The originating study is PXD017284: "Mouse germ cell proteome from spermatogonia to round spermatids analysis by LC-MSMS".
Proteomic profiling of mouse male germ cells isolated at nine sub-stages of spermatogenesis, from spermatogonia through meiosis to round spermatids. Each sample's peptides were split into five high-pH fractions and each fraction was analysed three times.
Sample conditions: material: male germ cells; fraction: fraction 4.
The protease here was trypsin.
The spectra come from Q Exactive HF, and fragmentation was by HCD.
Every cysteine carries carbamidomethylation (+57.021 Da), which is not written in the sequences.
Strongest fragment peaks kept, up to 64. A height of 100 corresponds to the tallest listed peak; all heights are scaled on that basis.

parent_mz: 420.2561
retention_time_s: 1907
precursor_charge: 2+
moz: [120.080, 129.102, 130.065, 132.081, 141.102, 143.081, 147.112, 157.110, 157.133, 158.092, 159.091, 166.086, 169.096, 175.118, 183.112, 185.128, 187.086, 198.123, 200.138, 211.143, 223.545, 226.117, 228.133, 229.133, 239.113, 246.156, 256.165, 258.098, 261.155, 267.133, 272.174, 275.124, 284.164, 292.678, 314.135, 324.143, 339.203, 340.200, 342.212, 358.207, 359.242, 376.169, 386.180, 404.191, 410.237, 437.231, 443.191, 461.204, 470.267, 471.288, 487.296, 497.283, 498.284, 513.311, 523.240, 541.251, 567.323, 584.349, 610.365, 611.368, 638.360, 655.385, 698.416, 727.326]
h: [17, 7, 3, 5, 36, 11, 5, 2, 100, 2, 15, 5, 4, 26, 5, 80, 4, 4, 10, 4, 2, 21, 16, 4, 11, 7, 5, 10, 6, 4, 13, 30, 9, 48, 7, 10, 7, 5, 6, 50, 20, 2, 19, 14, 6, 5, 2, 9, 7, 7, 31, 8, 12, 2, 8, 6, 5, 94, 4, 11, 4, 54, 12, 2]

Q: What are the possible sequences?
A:
1. ALAPQLAR (firm, 99%)

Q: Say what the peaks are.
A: 141.10 [int(AP-CO)], 157.13 [a2], 158.09 [y1-NH3], 169.10 [int(AP)], 175.12 [y1], 185.13 [b2], 198.12 [int(PQ-CO)], 226.12 [int(PQ)], 246.16 [y2], 256.17 [b3], 284.16 [y5-NH3 2+], 292.68 [y5 2+], 339.20 [int(PQL)], 342.21 [y3-NH3], 359.24 [y3], 410.24 [int(LAPQ)], 470.27 [y4-NH3], 487.30 [y4], 567.32 [y5-NH3], 584.35 [y5], 638.36 [y6-NH3], 655.39 [y6]

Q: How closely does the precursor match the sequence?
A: -5.8 ppm, based on a calculated m/z of 420.2585.

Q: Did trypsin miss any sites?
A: No missed cleavages.

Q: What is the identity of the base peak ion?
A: m/z 157.133 is a2: the first 2 residues (AL), charge 1+, minus CO.

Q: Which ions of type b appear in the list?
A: b2 and b3.